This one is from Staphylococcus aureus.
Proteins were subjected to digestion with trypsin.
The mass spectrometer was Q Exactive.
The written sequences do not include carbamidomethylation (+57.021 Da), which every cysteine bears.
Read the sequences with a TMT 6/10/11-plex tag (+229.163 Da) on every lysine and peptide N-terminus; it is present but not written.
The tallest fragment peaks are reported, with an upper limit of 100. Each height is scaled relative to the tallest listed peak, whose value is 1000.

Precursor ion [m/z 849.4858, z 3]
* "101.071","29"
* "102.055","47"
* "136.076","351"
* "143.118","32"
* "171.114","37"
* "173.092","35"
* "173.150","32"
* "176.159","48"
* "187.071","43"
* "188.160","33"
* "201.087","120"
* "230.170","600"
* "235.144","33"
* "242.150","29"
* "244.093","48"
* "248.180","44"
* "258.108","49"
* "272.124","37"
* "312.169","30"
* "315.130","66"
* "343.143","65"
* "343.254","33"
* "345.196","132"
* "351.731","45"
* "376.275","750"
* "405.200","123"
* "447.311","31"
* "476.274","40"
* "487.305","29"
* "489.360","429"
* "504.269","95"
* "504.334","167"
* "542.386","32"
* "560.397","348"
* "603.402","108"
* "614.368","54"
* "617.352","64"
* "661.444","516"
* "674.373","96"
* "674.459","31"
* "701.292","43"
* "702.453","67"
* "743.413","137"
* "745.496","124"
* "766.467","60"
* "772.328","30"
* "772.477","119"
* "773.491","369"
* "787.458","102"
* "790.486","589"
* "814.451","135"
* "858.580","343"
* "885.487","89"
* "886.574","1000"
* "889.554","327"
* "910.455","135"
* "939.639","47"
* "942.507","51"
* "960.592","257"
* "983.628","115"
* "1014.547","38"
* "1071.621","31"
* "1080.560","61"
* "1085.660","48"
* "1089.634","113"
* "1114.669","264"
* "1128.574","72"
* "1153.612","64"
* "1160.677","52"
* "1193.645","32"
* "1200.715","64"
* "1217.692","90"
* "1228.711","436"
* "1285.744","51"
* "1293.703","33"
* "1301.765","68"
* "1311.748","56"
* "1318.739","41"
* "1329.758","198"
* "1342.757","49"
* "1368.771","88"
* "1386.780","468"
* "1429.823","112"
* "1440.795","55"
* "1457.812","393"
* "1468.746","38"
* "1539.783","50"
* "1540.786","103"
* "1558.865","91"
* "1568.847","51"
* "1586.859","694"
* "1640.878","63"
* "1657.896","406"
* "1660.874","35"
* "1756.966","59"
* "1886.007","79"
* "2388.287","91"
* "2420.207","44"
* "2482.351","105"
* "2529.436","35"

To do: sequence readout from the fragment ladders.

The precursor ion (m/z 849.4858, charge 3+) has a neutral mass of 2545.436 Da.

The y ladder begins at 19.018 (water plus a proton) and is read from the C-terminus:
y1 376.275: +357.257 = K(+229.16)
y2 489.360: +113.085 = L/I
y3 560.397: +71.037 = A
y4 661.444: +101.047 = T
y5 790.486: +129.042 = E
y6 889.554: +99.068 = V
y7 960.592: +71.038 = A
y8 1089.634: +129.042 = E
y9 1160.677: +71.043 = A
y10 1217.692: +57.015 = G
y11 1318.739: +101.047 = T
y ion 1660.874: +342.135 = an unassigned stretch
Delta mass, final y ion to intact peptide (MH+): 885.57 = an unassigned stretch

Stepping through the b ions from the N-terminus, beginning from a proton (1.007):
b1 345.196: +344.189 = D with the terminal +229.16
b2 702.453: +357.257 = K(+229.16)
b3 773.491: +71.038 = A
b4 886.574: +113.083 = L/I
b5 983.628: +97.054 = P
b6 1114.669: +131.041 = M
b7 1228.711: +114.042 = N
b8 1329.758: +101.047 = T
b9 1386.780: +57.022 = G
b10 1457.812: +71.032 = A
b11 1586.859: +129.047 = E
b12 1657.896: +71.037 = A
b13 1756.966: +99.070 = V
b14 1886.007: +129.041 = E

For the matched peptide, DKALPMNTGAEAVETALK, the calculated mass is 2545.439 Da. The mass differences alone cannot distinguish L from I.

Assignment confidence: 99%
Labelled peaks:
m/z 376.275: y(1) +K
m/z 489.360: y(2) +L
m/z 560.397: y(3) +A
m/z 661.444: y(4) +T
m/z 790.486: y(5) +E
m/z 889.554: y(6) +V
m/z 960.592: y(7) +A
m/z 1089.634: y(8) +E
m/z 1160.677: y(9) +A
m/z 1217.692: y(10) +G
m/z 1318.739: y(11) +T
m/z 1660.874: y(14) +PMN
m/z 345.196: b(1) +D
m/z 702.453: b(2) +K
m/z 351.731: b(2) 2+
m/z 773.491: b(3) +A
m/z 886.574: b(4) +L
m/z 983.628: b(5) +P
m/z 1114.669: b(6) +M
m/z 1228.711: b(7) +N
m/z 1329.758: b(8) +T
m/z 1386.780: b(9) +G
m/z 1457.812: b(10) +A
m/z 1586.859: b(11) +E
m/z 1657.896: b(12) +A
m/z 1756.966: b(13) +V
m/z 1886.007: b(14) +E
m/z 542.386: y(3)-H2O
m/z 772.477: y(5)-H2O
m/z 1071.621: y(8)-H2O
m/z 1311.748: b(8)-H2O
m/z 1368.771: b(9)-H2O
m/z 1440.795: b(10)-NH3
m/z 1568.847: b(11)-H2O
m/z 1640.878: b(12)-NH3
m/z 674.459: a(2)
m/z 745.496: a(3)
m/z 858.580: a(4)
m/z 1200.715: a(7)
m/z 1301.765: a(8)
m/z 1429.823: a(10)
m/z 1558.865: a(11)
m/z 143.118: int. AV-CO
m/z 171.114: int. AV
m/z 173.092: int. TA
m/z 201.087: int. AE
m/z 258.108: int. GAE
m/z 272.124: int. AEA
m/z 343.143: int. PMN
m/z 102.055: immonium E
m/z 230.170: intact tag